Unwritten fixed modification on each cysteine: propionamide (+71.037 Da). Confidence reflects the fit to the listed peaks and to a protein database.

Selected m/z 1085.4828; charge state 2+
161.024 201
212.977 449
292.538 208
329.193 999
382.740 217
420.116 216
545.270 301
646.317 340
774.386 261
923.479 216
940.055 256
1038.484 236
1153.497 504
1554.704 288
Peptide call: GQSQSQSNSLDYTQTSEPGR
Estimated probability: 0.90
Mods: none | Calculated monoisotopic mass: 2168.9570 Da | Backbone bonds with an ion: 6 of 19 | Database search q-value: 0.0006 | From protein: Regulator of microtubule dynamics protein 3 (RMDN3, Q1JQC5) | Position in protein: 42-61 | Measured neutral mass: 2168.951 Da
Identified fragments: 329.193 -> y3; 545.270 -> y5; 646.317 -> y6; 1038.484 -> y9; 1153.497 -> y10; 1554.704 -> y14

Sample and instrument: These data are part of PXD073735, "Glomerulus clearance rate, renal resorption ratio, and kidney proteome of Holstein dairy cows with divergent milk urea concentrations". The biological source of the sample is Bos taurus. Recorded for this sample: strain: German Holstein; material: kidney cortex and medulla; medium: total mixed ration, 15% crude protein. The peptides come from proteins digested with trypsin. Instrument of acquisition: Q Exactive HF.